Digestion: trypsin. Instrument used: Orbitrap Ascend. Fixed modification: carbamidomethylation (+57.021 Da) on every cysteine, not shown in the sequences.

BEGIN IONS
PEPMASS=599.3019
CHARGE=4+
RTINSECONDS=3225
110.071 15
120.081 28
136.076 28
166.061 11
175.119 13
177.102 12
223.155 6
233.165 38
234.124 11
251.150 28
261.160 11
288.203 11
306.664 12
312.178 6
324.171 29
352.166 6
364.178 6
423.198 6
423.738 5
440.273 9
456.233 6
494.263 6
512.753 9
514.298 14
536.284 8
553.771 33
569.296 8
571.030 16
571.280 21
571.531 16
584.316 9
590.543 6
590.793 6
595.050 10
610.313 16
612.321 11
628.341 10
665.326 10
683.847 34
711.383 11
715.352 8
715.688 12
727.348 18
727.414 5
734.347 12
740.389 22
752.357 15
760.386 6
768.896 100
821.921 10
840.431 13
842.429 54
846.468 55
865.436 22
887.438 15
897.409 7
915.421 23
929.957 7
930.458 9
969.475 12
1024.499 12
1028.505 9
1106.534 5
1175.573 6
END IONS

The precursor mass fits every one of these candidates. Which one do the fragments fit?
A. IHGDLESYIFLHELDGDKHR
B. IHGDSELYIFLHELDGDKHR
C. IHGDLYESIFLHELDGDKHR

Answer A: IHGDLESYIFLHELDGDKHR. Matched b and y ions stand at 27 for A, 23 for B and 23 for C.

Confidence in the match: confident
Matched peaks:
mz,ion
110.07,immonium H
120.08,immonium F
136.08,immonium Y
175.12,y1
223.16,a2
233.17,internal IF-CO
251.15,b2
261.16,internal IF
306.66,y5++
312.18,y2
364.18,y6++
423.20,b4
440.27,y3
456.23,y11+++
536.28,b5
553.77,y9++
571.03,y19++++
571.28,y19++++ isotope
571.53,y19++++ 2nd isotope
595.05,precursor-NH3++++
610.31,y10++
612.32,y5
665.33,b6
683.85,y11++
715.35,y18+++
715.69,y18+++ isotope
727.35,y6
734.35,b7-H2O
740.39,y12++
752.36,b7
821.92,y13++
840.43,y7
865.44,y14++
897.41,b8-H2O
915.42,b8
929.96,y15++
930.46,y15++ isotope
969.48,y8
1028.51,b9
1106.53,y9
1175.57,b10